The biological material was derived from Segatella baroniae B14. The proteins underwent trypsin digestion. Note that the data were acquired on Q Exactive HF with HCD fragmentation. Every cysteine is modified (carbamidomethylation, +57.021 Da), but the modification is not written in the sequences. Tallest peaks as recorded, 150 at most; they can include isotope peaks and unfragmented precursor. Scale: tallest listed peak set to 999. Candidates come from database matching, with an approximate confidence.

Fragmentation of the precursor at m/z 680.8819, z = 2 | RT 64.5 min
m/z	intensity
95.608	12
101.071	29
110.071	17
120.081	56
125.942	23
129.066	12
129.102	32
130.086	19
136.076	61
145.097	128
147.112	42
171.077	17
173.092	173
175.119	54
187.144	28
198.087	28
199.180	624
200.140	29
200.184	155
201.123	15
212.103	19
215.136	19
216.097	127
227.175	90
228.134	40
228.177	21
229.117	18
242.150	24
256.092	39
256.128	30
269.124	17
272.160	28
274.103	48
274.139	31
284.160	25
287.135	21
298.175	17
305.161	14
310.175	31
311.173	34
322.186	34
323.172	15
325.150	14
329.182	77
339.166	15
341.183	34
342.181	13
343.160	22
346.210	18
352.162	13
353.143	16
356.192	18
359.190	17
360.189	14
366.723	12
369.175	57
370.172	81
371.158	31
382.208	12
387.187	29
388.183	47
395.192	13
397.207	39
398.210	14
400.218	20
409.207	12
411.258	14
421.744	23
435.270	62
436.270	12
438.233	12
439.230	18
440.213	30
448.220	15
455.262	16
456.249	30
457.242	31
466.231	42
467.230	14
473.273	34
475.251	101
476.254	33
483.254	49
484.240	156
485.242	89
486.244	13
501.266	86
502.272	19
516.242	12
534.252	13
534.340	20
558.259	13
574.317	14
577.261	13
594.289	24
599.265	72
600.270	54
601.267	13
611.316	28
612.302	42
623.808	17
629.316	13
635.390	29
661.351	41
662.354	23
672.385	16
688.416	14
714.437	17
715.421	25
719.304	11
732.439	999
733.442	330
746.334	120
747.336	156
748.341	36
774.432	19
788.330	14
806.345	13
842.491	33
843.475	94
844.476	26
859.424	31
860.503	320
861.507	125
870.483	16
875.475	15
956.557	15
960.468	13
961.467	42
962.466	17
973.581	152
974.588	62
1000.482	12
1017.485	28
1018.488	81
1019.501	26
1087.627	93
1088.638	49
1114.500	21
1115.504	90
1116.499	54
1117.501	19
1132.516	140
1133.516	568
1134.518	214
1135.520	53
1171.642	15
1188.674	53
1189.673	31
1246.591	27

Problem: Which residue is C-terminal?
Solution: R, arginine.

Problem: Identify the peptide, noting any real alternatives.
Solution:
- TATNLQPTVLFR: almost certain

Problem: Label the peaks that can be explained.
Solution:
* 175.119 = y1
* 322.186 = y2
* 435.270 = y3
* 534.340 = y4
* 635.390 = y5
* 732.439 = y6
* 366.723 = y6^2
* 860.503 = y7
* 973.581 = y8
* 1087.627 = y9
* 1188.674 = y10
* 173.092 = b2
* 274.139 = b3
* 388.183 = b4
* 501.266 = b5
* 305.161 = y2-NH3
* 714.437 = y6-H2O
* 842.491 = y7-H2O
* 843.475 = y7-NH3
* 421.744 = y7-H2O^2
* 956.557 = y8-NH3
* 1171.642 = y10-NH3
* 256.128 = b3-H2O
* 370.172 = b4-H2O
* 371.158 = b4-NH3
* 483.254 = b5-H2O
* 484.240 = b5-NH3
* 611.316 = b6-H2O
* 612.302 = b6-NH3
* 145.097 = a2
* 360.189 = a4
* 473.273 = a5
* 198.087 = int TN-H2O
* 200.140 = int NL-CO
* 201.123 = int TV
* 216.097 = int TN
* 228.134 = int NL
* 242.150 = int LQ
* 269.124 = int ATN-H2O
* 287.135 = int ATN
* 298.175 = int PTV
* 311.173 = int TNL-H2O
* 329.182 = int TNL
* 356.192 = int NLQ
* 400.218 = int ATNL
* 411.258 = int PTVL
* 457.242 = int TNLQ
* 101.071 = imm(Q)
* 120.081 = imm(F)
* 436.270 = y3 M+1
* 485.242 = b5-NH3 M+1
* 486.244 = b5-NH3 M+2
* 502.272 = b5 M+1
* 733.442 = y6 M+1
* 844.476 = y7-NH3 M+1
* 861.507 = y7 M+1
* 974.588 = y8 M+1
* 1088.638 = y9 M+1
* 1189.673 = y10 M+1